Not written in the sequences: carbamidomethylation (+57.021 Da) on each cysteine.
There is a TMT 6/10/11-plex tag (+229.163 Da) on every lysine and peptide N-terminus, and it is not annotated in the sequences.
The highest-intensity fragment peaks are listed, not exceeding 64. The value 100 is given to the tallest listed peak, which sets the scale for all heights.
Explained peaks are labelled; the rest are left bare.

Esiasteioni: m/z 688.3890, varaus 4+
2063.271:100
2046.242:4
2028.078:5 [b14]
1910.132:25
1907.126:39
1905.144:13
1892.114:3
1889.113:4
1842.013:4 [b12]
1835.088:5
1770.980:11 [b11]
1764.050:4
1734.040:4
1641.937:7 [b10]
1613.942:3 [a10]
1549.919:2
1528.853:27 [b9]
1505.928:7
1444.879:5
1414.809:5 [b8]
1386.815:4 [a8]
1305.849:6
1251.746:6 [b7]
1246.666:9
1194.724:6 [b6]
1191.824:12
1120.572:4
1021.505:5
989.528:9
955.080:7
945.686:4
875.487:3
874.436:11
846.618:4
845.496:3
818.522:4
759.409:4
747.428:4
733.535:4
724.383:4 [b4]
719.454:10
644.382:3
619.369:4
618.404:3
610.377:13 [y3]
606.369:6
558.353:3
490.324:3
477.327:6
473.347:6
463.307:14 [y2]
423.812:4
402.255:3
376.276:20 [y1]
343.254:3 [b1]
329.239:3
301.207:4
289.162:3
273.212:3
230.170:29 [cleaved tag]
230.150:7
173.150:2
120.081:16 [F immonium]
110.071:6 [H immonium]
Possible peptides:
#1 LHEDLKGYNIEAEGLFSK, confident, 99%
Mods: only the fixed ones | Calculated monoisotopic mass: 2749.5259 Da | Cleavages seen: 13 of 17 | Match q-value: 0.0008 | Species: Homo sapiens | Neutral mass: 2749.527 Da | Residues whose order the peaks leave open: H2-D4, L5-K6, E13-G14

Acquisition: Sample: Homo sapiens. Sample details: material: esophageal biopsy; multiplexed: Barrett's esophagus, paired adjacent normal and non-Barrett's control biopsies. Proteins were proteolysed with trypsin. Instrument used: Q Exactive HF-X. The peak lists were processed by MaxQuant, which moves fragments of known charge to their 1+ m/z.